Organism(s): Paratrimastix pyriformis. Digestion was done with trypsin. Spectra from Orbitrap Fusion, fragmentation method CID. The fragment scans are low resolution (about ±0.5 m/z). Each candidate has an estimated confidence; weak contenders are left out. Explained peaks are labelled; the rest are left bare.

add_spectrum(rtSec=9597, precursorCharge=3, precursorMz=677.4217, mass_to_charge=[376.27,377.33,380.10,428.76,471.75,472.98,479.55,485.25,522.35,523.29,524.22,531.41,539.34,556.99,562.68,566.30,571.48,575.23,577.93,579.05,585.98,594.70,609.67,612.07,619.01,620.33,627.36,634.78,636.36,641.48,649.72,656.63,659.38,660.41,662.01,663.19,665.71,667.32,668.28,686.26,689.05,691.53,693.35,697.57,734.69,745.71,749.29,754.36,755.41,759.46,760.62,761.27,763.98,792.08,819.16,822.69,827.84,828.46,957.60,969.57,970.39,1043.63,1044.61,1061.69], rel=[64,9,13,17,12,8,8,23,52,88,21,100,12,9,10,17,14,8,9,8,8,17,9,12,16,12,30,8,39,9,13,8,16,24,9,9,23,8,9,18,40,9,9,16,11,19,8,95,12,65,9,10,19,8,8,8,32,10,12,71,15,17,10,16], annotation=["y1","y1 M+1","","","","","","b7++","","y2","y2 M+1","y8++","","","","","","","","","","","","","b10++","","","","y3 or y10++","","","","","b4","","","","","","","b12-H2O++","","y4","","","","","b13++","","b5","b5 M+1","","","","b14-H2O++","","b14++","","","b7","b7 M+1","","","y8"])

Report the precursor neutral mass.
Subtract 1.00728 from the m/z and multiply the result by 3: 2029.243 Da.

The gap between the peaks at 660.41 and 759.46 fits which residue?
The gap amounts to 99.05; the matching residue is valine (V) at residue mass 99.07.

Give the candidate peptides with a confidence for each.
(tmt)-IIM(ox)GVPIPLGTGLFK(tmt) [99%]